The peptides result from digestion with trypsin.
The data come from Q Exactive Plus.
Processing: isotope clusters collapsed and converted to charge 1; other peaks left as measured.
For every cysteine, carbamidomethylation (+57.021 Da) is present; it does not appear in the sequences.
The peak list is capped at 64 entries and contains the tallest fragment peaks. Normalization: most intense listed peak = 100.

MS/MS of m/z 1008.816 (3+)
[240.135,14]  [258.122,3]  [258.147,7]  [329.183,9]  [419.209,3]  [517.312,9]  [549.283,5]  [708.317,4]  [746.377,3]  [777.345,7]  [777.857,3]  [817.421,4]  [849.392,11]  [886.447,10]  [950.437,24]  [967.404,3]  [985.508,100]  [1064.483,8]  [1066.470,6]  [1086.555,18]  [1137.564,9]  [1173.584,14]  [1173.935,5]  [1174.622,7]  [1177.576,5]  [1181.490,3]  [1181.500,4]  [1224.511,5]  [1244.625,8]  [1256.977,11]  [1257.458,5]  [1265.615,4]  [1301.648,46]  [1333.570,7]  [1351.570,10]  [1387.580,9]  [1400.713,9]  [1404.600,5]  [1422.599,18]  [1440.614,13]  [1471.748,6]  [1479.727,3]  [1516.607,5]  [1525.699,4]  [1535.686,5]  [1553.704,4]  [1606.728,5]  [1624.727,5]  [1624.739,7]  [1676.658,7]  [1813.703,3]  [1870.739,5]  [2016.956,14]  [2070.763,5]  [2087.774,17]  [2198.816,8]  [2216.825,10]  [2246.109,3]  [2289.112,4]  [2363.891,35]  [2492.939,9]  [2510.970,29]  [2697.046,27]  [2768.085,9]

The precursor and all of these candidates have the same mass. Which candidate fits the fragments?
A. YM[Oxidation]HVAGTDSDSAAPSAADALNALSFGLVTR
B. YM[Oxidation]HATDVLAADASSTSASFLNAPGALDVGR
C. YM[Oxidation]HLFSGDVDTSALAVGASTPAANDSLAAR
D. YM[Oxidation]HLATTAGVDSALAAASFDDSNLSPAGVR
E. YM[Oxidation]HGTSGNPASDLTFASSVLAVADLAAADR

Option C, YM[Oxidation]HLFSGDVDTSALAVGASTPAANDSLAAR. Ion types: b and y; matched: 0 for A, 0 for B, 18 for C, 0 for D and 0 for E.

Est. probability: 99%
Marked peaks:
- PAA internal, 240.135
- y5, 517.312
- b5, 708.317
- y7, 746.377
- b14 2+, 777.345
- y8, 817.421
- b8, 967.404
- y10, 985.508
- b9, 1066.470
- y11, 1086.555
- y12, 1173.584
- b10, 1181.490
- y13, 1244.625
- y14, 1301.648
- b12-H2O, 1351.570
- y15, 1400.713
- b13-H2O, 1422.599
- b13, 1440.614
- y16, 1471.748
- a14, 1525.699
- b14-H2O, 1535.686
- b14, 1553.704
- b15-H2O, 1606.728
- b15, 1624.727